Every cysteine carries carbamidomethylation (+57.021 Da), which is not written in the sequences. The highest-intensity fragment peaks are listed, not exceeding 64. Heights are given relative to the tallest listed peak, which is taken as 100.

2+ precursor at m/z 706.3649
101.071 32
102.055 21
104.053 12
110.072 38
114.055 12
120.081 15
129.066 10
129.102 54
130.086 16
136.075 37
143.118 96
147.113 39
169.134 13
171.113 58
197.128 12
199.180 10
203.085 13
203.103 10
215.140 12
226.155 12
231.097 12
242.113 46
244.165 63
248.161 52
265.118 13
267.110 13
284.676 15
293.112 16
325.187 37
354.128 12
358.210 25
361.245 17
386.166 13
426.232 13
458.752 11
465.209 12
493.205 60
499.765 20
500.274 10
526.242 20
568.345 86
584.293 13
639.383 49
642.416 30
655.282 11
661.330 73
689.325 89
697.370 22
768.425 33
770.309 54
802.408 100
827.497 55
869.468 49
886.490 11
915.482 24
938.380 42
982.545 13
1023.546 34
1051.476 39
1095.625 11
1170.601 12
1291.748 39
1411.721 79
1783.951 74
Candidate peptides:
  (+42.01)-AQFHEDPALLTK	99%
Matched intensity: 33%
Cleavages seen: 9 of 11
Protein's organism: Danio rerio
Precursor neutral mass: 1410.715 Da
Order taken from the database: P7-L9
Identified fragments: imm Q (101.071), imm E (102.055), imm H (110.072), b1 (114.055), imm F (120.081), y1-H2O (129.102), y1-NH3 (130.086), y1 (147.113), b2 (242.113), y2 (248.161), y3 (361.245), b4 (526.242), y6 (642.416), b5 (655.282), b6 (770.309), y8-NH3 (869.468), y8 (886.490), y9 (1023.546), b9 (1051.476), y10 (1170.601), precursor (1411.721)

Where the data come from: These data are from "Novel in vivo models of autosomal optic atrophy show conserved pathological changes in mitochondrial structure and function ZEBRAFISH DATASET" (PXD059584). The sample was sourced from Danio rerio. The study tests how loss of Opa1, the gene behind autosomal optic atrophy, affects mitochondrial proteins in vivo, using zebrafish opa1 crispant larvae. Heads of opa1 crispant and buffer-injected control larvae at about 123 hours post fertilisation were compared by label-free proteomics. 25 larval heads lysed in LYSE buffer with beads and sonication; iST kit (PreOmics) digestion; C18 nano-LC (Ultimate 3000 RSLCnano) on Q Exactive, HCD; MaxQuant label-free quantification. Sample details: material: larval heads. The proteins underwent trypsin digestion. What were the spectra measured on? Q Exactive. Fragment peaks have been charge-reduced to 1+ wherever their charge could be determined.